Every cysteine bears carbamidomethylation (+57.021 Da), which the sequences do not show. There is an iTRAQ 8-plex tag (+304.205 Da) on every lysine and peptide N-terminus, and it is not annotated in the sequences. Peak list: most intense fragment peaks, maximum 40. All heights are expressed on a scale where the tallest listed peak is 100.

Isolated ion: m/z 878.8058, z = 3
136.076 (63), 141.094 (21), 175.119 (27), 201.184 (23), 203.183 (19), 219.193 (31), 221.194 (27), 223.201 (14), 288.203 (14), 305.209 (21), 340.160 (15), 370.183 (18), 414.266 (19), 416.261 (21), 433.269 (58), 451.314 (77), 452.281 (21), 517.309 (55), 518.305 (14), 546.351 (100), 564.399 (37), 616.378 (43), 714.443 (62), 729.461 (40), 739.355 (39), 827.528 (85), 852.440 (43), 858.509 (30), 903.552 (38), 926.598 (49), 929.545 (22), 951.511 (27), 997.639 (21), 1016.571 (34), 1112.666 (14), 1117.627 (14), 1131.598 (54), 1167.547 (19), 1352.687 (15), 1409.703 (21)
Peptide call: QLPAIVADNGGYDSAELVTQLR (prob. 0.99)
Mods: only the fixed ones
Matched intensity: 58%
Bonds covered: 17 of 21
Protein match: T-complex protein 1 subunit beta (PTTT1_LOCUS20718, A0A8J9S8C5)
Peak labels: 136.076 [imm Y] | 175.119 [y1] | 288.203 [y2] | 416.261 [y3] | 433.269 [b1] | 517.309 [y4] | 546.351 [b2] | 616.378 [y5] | 714.443 [b4] | 729.461 [y6] | 827.528 [b5] | 858.509 [y7] | 926.598 [b6] | 929.545 [y8] | 997.639 [b7] | 1016.571 [y9] | 1112.666 [b8] | 1131.598 [y10]

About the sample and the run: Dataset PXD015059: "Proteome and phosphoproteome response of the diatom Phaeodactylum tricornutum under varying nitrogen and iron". Sample from Phaeodactylum tricornutum. Sample conditions: material: cells. The peptides come from proteins digested with trypsin. Source instrument: LTQ Orbitrap Velos.